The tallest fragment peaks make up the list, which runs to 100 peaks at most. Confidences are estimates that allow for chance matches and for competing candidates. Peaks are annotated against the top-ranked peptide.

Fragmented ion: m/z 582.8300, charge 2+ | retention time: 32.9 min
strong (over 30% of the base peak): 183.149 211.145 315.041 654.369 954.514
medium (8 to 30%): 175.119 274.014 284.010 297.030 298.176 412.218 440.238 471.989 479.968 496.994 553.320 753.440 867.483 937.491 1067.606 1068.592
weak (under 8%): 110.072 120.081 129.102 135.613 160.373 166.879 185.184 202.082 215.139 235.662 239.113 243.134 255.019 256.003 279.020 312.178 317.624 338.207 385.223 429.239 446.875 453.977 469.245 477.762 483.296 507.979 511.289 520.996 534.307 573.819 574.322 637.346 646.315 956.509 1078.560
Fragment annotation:
175.119,y_1
312.178,y_2
440.238,y_3
553.320,y_4
654.369,y_5
753.440,y_6
867.483,y_7
954.514,y_8
477.762,y_8²⁺
1067.606,y_9
534.307,y_9²⁺
211.145,b_2
298.176,b_3
412.218,b_4
511.289,b_5
637.346,y_5-NH3
937.491,y_8-NH3
469.245,y_8-NH3²⁺
183.149,a_2
483.296,a_5
573.819,precursor-H2O²⁺
574.322,precursor-NH3²⁺
202.082,int SN
215.139,int TI
110.072,imm H
Top hit: PLSNVTIQHR
Probability correct: 99%
Alternatives: n/a
PTMs: none
Chemical formula: C50H85N17O15
Theoretical neutral mass: 1163.6411 Da
Precursor error: +3.7 ppm
Bond coverage: 9 of 9
Species: Homo sapiens
Stretches of unproven order: none

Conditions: Sample species: Homo sapiens. How were the ions fragmented? By HCD.